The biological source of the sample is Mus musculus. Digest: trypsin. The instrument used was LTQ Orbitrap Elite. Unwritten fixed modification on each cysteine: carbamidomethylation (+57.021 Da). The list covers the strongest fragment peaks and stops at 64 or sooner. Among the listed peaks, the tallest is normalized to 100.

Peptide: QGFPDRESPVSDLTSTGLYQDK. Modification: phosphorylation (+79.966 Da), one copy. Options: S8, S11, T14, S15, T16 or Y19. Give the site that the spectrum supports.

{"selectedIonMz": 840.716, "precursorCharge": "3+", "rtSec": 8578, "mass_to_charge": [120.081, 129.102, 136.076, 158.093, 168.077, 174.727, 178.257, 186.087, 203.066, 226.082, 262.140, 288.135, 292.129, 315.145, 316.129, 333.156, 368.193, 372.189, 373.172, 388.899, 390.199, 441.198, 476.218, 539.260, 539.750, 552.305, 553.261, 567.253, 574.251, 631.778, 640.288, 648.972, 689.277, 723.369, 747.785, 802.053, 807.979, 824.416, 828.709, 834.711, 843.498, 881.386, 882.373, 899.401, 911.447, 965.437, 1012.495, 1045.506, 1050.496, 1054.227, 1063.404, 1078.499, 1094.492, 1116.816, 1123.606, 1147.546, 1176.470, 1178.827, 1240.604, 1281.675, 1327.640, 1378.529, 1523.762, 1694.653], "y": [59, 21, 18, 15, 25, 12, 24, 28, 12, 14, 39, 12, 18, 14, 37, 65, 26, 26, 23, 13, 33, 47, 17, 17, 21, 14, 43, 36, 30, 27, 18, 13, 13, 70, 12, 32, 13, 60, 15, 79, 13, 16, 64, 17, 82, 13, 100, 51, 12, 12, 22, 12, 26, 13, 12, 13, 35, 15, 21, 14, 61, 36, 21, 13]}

A modification at S8 accounts for y(12)+ at 1327.640 and y(14)+ at 1523.762, whereas one at S11 does not. Take y(9)+ at 1012.495, y(11)+ at 1240.604 and y(12)+ at 1327.640: this evidence fits S8 and not T14. Ion evidence (y(8)+ at 911.447, y(9)+ at 1012.495 and y(12)+ at 1327.640) fits S8, not S15. The modification is assigned to S8: QGFPDRES[Phospho]PVSDLTSTGLYQDK.

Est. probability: 0.99
Interpreted peaks: {"immonium F": 120.081, "y(1)-H2O+": 129.102, "immonium Y": 136.076, "a(2)+": 158.093, "b(2)-H2O+": 168.077, "b(2)+": 186.087, "int(SD)": 203.066, "y(2)+": 262.140, "int(YQ)": 292.129, "b(3)-H2O+": 315.145, "b(3)-NH3+": 316.129, "b(3)+": 333.156, "y(3)-H2O+": 372.189, "y(3)-NH3+": 373.172, "y(3)+": 390.199, "y(4)+": 553.261, "b(12)-H2O++": 689.277, "y(6)+": 723.369, "y(7)+": 824.416, "p-H2O+++": 834.711, "y(8)+": 911.447, "y(9)+": 1012.495, "y(19)-H3PO4++": 1045.506, "y(19)++": 1094.492, "y(21)-H3PO4++": 1147.546, "b(10)-NH3+": 1176.470, "y(11)+": 1240.604, "y(12)+": 1327.640, "b(12)-NH3+": 1378.529, "y(14)+": 1523.762}